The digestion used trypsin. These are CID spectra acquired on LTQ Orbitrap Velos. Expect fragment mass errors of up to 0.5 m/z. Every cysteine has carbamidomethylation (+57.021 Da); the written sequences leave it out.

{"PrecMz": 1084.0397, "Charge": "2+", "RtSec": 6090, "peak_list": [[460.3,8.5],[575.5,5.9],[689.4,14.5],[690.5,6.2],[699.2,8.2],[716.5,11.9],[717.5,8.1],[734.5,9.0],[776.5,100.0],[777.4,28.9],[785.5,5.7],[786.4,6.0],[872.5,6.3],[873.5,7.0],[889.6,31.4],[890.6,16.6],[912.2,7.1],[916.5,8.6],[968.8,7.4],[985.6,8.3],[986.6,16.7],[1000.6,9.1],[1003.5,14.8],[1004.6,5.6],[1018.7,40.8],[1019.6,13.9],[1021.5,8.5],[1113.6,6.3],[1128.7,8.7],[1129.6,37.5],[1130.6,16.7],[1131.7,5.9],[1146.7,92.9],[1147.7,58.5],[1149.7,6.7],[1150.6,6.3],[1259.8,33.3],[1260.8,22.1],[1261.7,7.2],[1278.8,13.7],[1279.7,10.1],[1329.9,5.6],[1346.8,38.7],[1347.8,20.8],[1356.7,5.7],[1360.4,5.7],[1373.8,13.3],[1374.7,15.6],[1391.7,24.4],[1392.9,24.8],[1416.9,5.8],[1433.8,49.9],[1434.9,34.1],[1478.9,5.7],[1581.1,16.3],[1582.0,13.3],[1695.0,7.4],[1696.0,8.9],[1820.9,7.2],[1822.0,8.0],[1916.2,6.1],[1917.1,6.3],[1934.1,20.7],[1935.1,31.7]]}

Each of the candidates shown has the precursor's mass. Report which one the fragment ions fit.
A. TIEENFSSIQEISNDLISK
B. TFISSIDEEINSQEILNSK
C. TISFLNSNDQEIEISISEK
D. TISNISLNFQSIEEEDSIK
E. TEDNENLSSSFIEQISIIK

Best fit: A

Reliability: 99%
Fragment annotation: 460.3 y4, 575.5 y5, 689.4 y6, 690.5 y6 iso1, 716.5 b6-H2O, 734.5 b6, 776.5 y7, 777.4 y7 iso1, 872.5 y8-NH3, 889.6 y8, 890.6 y8 iso1, 1000.6 y9-H2O, 1003.5 b9-H2O, 1018.7 y9, 1019.6 y9 iso1, 1021.5 b9, 1128.7 y10-H2O, 1129.6 y10-NH3, 1130.6 y10-NH3 iso1, 1146.7 y10, 1147.7 y10 iso1, 1149.7 b10, 1259.8 y11, 1260.8 y11 iso1, 1278.8 b11, 1279.7 b11 iso1, 1329.9 y12-NH3, 1346.8 y12, 1347.8 y12 iso1, 1373.8 b12-H2O, 1374.7 b12-NH3, 1391.7 b12, 1392.9 b12 iso1, 1416.9 y13-NH3, 1433.8 y13, 1434.9 y13 iso1, 1478.9 b13, 1695.0 y15, 1696.0 y15 iso1, 1820.9 b16, 1822.0 b16 iso1, 1934.1 b17